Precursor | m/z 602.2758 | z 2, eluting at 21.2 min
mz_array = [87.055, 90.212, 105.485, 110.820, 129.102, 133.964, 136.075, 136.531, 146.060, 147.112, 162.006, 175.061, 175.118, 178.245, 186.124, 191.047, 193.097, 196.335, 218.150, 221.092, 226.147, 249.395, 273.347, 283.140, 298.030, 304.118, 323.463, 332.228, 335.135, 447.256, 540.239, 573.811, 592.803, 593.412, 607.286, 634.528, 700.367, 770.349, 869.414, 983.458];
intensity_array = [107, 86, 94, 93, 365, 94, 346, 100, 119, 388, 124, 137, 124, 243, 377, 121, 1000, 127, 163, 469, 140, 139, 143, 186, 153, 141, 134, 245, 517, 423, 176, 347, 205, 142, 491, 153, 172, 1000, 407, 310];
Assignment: GYNVYC[+57.0215]DGKK
Est. probability: 99%
Molecular formula: C52H78N14O17S | Calculated monoisotopic mass: 1202.5390 Da | Error: -1.6 ppm | Matched intensity: 63% | Backbone bonds with an ion: 7 of 9 | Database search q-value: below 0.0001 | Order taken from the database: G1-Y2, G8-K9
Peak identities:
87.055  immonium N
129.102  y1-H2O
136.075  immonium Y
147.112  y1
186.124  internal GK
193.097  a2
221.092  b2
332.228  y3
335.135  b3
447.256  y4
607.286  y5
770.349  y6
869.414  y7
983.458  y8

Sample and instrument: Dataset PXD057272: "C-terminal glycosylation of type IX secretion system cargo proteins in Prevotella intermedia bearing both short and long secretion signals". Species: Prevotella intermedia ATCC 25611 = DSM 20706. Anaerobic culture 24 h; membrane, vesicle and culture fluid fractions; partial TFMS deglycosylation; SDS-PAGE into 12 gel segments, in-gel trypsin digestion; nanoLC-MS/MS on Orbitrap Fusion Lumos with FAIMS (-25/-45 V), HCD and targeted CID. The sample: strain: ATCC 25611; medium: brain-heart infusion and tryptic soy broth with hemin, vitamin K and cysteine; time: 24 h growth. The protease here was trypsin. Mass spectrometer: Orbitrap Fusion Lumos.